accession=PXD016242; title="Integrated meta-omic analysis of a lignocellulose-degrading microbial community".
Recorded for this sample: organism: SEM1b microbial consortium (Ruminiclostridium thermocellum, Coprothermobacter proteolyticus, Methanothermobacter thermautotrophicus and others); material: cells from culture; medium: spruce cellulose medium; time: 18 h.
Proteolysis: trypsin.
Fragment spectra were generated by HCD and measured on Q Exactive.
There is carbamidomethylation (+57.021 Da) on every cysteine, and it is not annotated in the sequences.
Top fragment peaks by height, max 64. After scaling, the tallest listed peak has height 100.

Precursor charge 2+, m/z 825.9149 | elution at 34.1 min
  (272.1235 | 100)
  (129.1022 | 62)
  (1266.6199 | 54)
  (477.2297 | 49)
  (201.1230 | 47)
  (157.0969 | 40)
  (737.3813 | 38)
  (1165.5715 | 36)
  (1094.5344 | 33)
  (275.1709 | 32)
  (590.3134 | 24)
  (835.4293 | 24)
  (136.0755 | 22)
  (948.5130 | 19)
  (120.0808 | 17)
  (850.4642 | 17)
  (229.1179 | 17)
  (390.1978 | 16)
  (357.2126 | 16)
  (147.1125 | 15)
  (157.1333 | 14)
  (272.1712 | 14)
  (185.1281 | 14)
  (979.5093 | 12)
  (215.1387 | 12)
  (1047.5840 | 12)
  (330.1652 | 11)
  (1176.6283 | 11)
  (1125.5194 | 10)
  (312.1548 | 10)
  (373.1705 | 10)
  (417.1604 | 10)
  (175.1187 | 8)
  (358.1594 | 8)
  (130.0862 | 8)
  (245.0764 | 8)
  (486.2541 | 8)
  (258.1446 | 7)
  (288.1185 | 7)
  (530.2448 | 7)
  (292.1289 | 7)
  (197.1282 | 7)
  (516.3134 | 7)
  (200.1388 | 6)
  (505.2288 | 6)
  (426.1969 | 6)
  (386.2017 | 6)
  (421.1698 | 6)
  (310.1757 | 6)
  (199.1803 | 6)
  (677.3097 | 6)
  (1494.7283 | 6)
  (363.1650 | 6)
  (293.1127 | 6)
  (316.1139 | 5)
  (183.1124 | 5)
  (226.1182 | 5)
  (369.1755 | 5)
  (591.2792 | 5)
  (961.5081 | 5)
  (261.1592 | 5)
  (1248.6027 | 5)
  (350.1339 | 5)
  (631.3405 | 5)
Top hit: GVDITADEIFISDGAK (99%)
Mods: none
Formula: C72H115N17O27
Calculated monoisotopic mass: 1649.8148 Da
Precursor mass error: +0.3 ppm
Intensity explained: 74%
Bond coverage: 13 of 15
Protein match: LL-diaminopimelate aminotransferase (dapL, O26158)
Species: Methanothermobacter thermautotrophicus
Observed mass: 1649.815 Da
Marked peaks: 147.1125 -> y1; 275.1709 -> y3; 390.1978 -> y4; 477.2297 -> y5; 590.3134 -> y6; 737.3813 -> y7; 850.4642 -> y8; 979.5093 -> y9; 1094.5344 -> y10; 1165.5715 -> y11; 1266.6199 -> y12; 1494.7283 -> y14; 157.0969 -> b2; 272.1235 -> b3; 486.2541 -> b5; 130.0862 -> y1-NH3; 200.1388 -> y2-H2O; 201.1230 -> y2-NH3; 258.1446 -> y3-NH3; 373.1705 -> y4-NH3; 1248.6027 -> y12-H2O; 129.1022 -> a2; 197.1282 -> internal IT-H2O; 215.1387 -> internal IT; 229.1179 -> internal DI; 245.0764 -> internal DE; 261.1592 -> internal IF; 288.1185 -> internal TAD; 312.1548 -> internal DIT-H2O; 316.1139 -> internal ADE; 330.1652 -> internal DIT; 358.1594 -> internal DEI; 417.1604 -> internal TADE; 505.2288 -> internal DEIF; 120.0808 -> imm F